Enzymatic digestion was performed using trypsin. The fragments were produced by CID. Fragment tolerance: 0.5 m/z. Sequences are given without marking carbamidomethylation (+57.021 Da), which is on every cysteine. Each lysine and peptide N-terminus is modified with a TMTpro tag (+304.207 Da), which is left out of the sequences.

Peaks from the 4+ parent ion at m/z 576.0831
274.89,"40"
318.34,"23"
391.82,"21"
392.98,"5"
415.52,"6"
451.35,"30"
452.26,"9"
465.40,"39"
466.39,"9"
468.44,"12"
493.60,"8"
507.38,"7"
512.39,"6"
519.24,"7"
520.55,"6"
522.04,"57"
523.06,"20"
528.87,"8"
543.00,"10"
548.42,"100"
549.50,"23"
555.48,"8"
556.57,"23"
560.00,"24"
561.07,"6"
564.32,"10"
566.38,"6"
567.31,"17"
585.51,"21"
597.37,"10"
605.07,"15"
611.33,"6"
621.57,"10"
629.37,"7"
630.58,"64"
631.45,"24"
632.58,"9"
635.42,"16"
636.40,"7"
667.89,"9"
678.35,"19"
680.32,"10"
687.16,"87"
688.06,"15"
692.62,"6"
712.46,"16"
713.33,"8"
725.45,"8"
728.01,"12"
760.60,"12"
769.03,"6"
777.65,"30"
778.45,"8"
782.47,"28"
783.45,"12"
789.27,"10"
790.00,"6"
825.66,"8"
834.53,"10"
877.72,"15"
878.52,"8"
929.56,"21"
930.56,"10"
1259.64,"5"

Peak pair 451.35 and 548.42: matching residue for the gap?
They sit 97.07 apart, and that matches proline (P) (residue mass 97.05).

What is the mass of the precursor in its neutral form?
The calculation (m/z − 1.00728) × 4 returns 2300.303 Da.

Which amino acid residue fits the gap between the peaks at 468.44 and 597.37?
A residue mass of 129.04, that of glutamate (E), matches the observed gap of 128.93.

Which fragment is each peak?
ion	m/z
y(2)++	274.89
y(3)++	318.34
y(1)	451.35
y(1) iso1	452.26
b(5)++	465.40
b(1)	468.44
b(6)++ or y(7)++	522.04
y(2)	548.42
y(2) iso1	549.50
b(2)	597.37
y(9)++	630.58
y(3)	635.42
y(3) iso1	636.40
b(9)++	678.35
y(10)++	687.16
b(3)	725.45
b(10)++	728.01
y(11)++	760.60
b(11)++	777.65
b(4)	782.47
b(4) iso1	783.45
y(12)++	789.27
b(13)++	877.72
b(5)	929.56
b(5) iso1	930.56

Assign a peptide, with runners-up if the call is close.
YEQGFITDPVVLSPK
How sure: very strong
Other candidates: -

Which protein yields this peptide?
Inosine-5'-monophosphate dehydrogenase 2 (IMPDH2, P12268), residues 110 to 124.